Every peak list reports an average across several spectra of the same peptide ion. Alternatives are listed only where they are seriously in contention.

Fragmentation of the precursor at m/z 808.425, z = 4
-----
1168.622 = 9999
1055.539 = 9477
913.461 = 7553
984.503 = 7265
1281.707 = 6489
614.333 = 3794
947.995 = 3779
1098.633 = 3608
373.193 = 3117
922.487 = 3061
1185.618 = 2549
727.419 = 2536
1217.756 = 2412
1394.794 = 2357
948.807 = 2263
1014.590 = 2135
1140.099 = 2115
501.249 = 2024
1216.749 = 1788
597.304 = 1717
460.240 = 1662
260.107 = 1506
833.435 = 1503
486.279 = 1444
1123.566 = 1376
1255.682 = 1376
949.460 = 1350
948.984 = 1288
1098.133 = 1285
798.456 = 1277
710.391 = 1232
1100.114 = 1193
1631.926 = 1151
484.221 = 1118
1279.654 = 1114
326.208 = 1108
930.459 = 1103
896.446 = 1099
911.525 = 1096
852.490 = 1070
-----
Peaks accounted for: 1168.622 = y11 | 1055.539 = y10 | 913.461 = y8 | 984.503 = y9 | 1281.707 = y12 | 1394.794 = y13 | 460.240 = y4 | 896.446 = y8-NH3
Call: SIATLFELC[Carbamidomethyl]ERLQM[Oxidation]QLIIAAPENISPEK (prob. 90%)
Modifications: carbamidomethylation on C9 and oxidation on M14; Elemental formula: C142H236N36O45S2; Calculated mass: 3229.6727 Da; Bond coverage: 7 of 27; From protein: Chromosome partition protein MukB (mukB, P22523)

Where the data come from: Species: Escherichia coli. Fragmented by HCD.